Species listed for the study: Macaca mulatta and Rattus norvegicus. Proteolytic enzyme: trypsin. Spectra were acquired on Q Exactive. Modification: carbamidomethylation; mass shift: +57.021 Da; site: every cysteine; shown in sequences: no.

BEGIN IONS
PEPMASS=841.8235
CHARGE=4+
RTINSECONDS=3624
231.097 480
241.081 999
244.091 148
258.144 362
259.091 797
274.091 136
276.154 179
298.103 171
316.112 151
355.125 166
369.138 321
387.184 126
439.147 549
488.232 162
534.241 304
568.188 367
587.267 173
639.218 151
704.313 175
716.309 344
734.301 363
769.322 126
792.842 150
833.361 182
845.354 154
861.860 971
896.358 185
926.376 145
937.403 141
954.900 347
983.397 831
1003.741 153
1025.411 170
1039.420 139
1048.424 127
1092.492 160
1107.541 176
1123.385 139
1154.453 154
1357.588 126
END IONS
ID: EES(+79.97)EEAKEEEEGGEGEEGEETKEAEEEEK (very likely)
Formula: C129H199N32O71P
Calculated mass: 3363.2682 Da
Bond coverage: 11 of 28
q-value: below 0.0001
Source protein: Neurofilament light polypeptide (NEFL, F7ED68)
Taxon: Macaca mulatta
Precursor neutral mass: 3363.265 Da
Peaks accounted for:
| m/z | ion |
|---|---|
| 231.097 | a2 |
| 241.081 | b2-H2O |
| 244.091 | int(EGG) |
| 258.144 | y2-H2O |
| 259.091 | b2 |
| 276.154 | y2 |
| 298.103 | int(EEG-H2O) |
| 316.112 | int(EEG) |
| 387.184 | y3-H2O |
| 488.232 | int(EETK) |
| 534.241 | y4 |
| 704.313 | y12²⁺ |
| 716.309 | y6-H2O |
| 833.361 | y14²⁺ |
| 845.354 | y7-H2O |
| 861.860 | y15²⁺ |
| 926.376 | y16²⁺ |
| 937.403 | y25³⁺ |
| 954.900 | y17²⁺ |
| 983.397 | y18²⁺ |
| 1039.420 | y19-NH3²⁺ |
| 1092.492 | y9 |
| 1123.385 | b9-H2O |